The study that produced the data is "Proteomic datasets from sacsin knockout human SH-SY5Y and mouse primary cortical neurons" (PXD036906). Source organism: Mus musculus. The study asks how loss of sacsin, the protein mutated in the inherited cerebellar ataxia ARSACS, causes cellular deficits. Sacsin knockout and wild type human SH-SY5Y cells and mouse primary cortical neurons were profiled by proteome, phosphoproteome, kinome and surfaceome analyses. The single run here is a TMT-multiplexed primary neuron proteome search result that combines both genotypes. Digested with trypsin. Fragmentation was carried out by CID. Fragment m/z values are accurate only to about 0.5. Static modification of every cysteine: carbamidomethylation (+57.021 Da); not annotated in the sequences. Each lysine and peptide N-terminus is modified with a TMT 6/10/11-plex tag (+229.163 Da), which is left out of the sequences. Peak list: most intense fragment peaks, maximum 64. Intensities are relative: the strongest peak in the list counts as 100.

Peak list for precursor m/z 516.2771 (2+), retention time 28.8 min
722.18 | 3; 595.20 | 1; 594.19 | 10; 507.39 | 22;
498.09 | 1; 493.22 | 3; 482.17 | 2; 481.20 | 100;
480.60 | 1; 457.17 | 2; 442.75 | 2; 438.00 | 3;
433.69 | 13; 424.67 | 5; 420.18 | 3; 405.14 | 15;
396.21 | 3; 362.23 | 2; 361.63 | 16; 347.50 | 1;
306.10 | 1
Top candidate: NLHQSGF, probability 0.98
Observed mass: 1030.540 Da | Specificity: one end was not made by the enzyme
Fragment assignments:
b4++: 361.63
b5++: 405.14
y4-H2O+: 420.18
b6++: 433.69
y4+: 438.00
b2+: 457.17
precursor-H2O++: 507.39
b3+: 594.19
b3+ isotope: 595.20
b4+: 722.18